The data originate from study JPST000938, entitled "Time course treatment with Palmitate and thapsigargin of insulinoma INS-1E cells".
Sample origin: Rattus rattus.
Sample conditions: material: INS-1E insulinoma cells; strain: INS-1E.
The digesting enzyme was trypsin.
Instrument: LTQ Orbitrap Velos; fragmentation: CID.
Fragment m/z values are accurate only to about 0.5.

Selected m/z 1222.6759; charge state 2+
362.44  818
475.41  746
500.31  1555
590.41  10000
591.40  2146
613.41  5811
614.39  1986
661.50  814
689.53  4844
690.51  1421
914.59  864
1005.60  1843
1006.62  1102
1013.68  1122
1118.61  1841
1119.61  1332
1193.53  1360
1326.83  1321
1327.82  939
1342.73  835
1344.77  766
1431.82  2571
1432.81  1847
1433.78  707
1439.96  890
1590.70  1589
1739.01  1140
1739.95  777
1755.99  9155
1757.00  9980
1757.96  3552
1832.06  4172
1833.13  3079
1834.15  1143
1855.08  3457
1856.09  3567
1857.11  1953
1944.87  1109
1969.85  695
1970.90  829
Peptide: (itraq8)-GLDVPQVSLIINYDLPNNR - high
PTMs: an iTRAQ 8-plex tag on the N-terminus
Theoretical neutral mass: 2443.3378 Da
Error: -0.2 ppm
Intensity explained: 86%
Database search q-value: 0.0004
Order not shown by the fragments: P5-Q6, N12-D14, P16-R19
Fragment assignments: b1 at 362.44 | b2 at 475.41 | y4 at 500.31 | b3 at 590.41 | b3 M+1 at 591.40 | y5 at 613.41 | y5 M+1 at 614.39 | a4 at 661.50 | b4 at 689.53 | b4 M+1 at 690.51 | b6 at 914.59 | y8 at 1005.60 | y8 M+1 at 1006.62 | b7 at 1013.68 | y9 at 1118.61 | y9 M+1 at 1119.61 | b10 at 1326.83 | b10 M+1 at 1327.82 | y11 at 1344.77 | y12 at 1431.82 | y12 M+1 at 1432.81 | b11 at 1439.96 | y15-17 at 1739.01 | y15-17 M+1 at 1739.95 | y15 at 1755.99 | y15 M+1 at 1757.00 | b14 at 1832.06 | b14 M+1 at 1833.13 | y16 at 1855.08 | y16 M+1 at 1856.09